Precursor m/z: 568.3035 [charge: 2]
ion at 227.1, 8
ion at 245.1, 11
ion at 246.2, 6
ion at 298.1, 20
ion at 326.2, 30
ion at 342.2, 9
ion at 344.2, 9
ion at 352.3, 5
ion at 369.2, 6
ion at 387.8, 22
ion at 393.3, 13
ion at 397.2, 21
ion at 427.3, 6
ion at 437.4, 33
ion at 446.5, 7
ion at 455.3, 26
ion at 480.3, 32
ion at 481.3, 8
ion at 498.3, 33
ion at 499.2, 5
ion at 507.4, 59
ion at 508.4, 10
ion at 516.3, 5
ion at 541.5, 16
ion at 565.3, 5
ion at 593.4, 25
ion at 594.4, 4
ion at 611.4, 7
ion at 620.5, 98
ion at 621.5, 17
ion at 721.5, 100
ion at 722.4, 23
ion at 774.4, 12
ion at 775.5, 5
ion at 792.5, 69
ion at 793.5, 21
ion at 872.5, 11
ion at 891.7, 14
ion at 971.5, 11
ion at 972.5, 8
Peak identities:
- y3 +FVK, 393.3
- y4 +N, 507.4
- y5 +L, 620.5
- y6 +T, 721.5
- y7 +A, 792.5
- y8 +V, 891.7
- y8^2, 446.5
- b2 +ED, 245.1
- b3 +V, 344.2
- b5 +AT, 516.3
- y6-H2O^2, 352.3
- y7-H2O, 774.4
- y7-H2O^2, 387.8
- y8-H2O^2, 437.4
- b2-H2O, 227.1
- b3-H2O, 326.2
- b4-H2O, 397.2
- b5-H2O, 498.3
- b6-H2O, 611.4
- b8-H2O, 872.5
- b9-H2O, 971.5
- b5-H2O isotope, 499.2
- y4 isotope, 508.4
- y5 isotope, 621.5
- y6 isotope, 722.4
- y7 isotope, 793.5
Proposed peptide: EDVATLNFVK, 99%
Theoretical neutral mass: 1134.5921 Da; Precursor mass error: +0.3 ppm; Intensity explained: 79%; Bonds covered: 6 of 9; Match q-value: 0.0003; Taxon: Mesomycoplasma hyopneumoniae

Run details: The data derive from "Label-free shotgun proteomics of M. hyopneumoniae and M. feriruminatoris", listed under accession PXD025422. The study's record names Mesomycoplasma hyopneumoniae 232 and Mycoplasma feriruminatoris. Whole-proteome label-free shotgun comparison of a slow-growing mycoplasma (M. hyopneumoniae) and a fast-growing one (M. feriruminatoris) to study proteome features linked to growth rate. Cells of each species were grown in their own medium, lysed with urea or SDS buffer, with two biological replicates per condition and species. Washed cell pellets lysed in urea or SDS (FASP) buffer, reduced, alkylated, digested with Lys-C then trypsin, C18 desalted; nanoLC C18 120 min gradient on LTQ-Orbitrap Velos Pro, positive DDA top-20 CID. Protease used: trypsin. Data were collected with CID fragmentation on LTQ Orbitrap Velos. Fragment m/z values are accurate only to about 0.5.